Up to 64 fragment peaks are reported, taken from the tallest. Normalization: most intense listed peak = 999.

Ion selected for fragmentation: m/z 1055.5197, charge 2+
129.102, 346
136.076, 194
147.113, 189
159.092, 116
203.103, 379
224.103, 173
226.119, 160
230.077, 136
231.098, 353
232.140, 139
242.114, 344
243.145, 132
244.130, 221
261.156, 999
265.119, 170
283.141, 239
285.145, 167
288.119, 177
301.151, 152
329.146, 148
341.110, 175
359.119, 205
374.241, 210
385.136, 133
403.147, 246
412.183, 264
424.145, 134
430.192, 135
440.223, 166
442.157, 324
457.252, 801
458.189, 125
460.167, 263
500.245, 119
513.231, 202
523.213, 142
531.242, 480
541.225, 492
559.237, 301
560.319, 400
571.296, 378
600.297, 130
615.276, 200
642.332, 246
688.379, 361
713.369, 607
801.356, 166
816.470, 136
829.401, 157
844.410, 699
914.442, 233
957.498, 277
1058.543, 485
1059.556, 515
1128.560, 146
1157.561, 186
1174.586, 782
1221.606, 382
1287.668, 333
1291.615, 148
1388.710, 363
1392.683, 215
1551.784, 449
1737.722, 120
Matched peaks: y1 147.113, y2 261.156, y3 374.241, y4 560.319, y5 688.379, y6 816.470, y8 1059.556, b2 231.098, b3 288.119, b4 403.147, b5 460.167, b6 559.237, y1-H2O 129.102, y2-H2O 243.145, y2-NH3 244.130, b4-H2O 385.136, b5-H2O 442.157, b6-H2O 541.225, a2 203.103, a6 531.242, int. GDG 230.077, int. GDGV 329.146, int. EGDG 359.119, int. NEKQ 500.245, imm. Y 136.076, imm. W 159.092
Hits:
- TEGDGVYTLNNEKQWINK with an M+1 precursor | 90%
PTMs: none
Molecular formula: C92H141N25O32
Calculated mass: 2108.0174 Da
Residues the ladder does not order: T1-E2, Y7-N10, N11-E12

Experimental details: Taxon: Homo sapiens. Sample details: clinical group: histologically normal; time: adult; material: gallbladder; extract: basic reversed-phase peptide fractionation; method: basic reversed-phase fractionation, LTQ Orbitrap Elite; fraction: 02. Cleavage enzyme: trypsin. The fragments were produced by HCD.